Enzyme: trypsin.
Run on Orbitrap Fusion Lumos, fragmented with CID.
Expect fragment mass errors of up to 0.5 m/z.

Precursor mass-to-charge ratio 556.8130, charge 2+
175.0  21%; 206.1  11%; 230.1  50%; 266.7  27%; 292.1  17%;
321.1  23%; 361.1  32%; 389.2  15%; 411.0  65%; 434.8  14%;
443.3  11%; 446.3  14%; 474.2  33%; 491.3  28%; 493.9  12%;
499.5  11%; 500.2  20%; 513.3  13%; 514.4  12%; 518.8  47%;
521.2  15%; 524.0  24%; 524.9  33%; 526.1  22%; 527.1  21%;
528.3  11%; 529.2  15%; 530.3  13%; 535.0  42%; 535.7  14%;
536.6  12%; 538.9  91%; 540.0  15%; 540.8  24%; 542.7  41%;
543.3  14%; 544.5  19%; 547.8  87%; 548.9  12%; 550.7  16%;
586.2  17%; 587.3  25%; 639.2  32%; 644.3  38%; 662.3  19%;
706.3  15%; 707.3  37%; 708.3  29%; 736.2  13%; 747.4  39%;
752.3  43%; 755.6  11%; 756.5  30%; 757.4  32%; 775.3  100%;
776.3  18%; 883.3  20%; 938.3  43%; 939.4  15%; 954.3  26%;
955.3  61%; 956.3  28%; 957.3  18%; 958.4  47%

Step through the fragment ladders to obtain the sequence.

The precursor has m/z 556.8130 and charge 2+, which gives a neutral mass of 1111.611 Da.

The y ladder begins at 19.018 (water plus a proton) and is read from the C-terminus:
y1 175.0: +156.0 = R
y ion 639.2: +464.2 = an unresolved gap
y ion 752.3: +113.1 = L/I
From the end of the y ladder to the whole peptide (MH+): 360.3 = M with the terminal +229.16

b ladder, starting at 1.007 for a proton, read from the N-terminus:
b1 361.1: +360.1 = M with the terminal +229.16
b2 474.2: +113.1 = L/I
b3 587.3: +113.1 = L/I
b4 644.3: +57.0 = G
b5 775.3: +131.0 = M
b6 938.3: +163.0 = Y
Last b ion to whole peptide (MH+, less water): 156.3 = R

For the matched peptide, [TMT6plex]-MLLGMYR, the calculated mass is 1111.608 Da. The masses do not tell L from I, so that choice is not read from the ladders.

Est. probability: 99%
Peak labels: 175.0 (y1), 361.1 (b1), 474.2 (b2), 547.8 (prec-18^2+), 587.3 (b3), 639.2 (y5), 644.3 (b4), 752.3 (y6), 775.3 (b5), 776.3 (b5 13C), 938.3 (b6), 939.4 (b6 13C)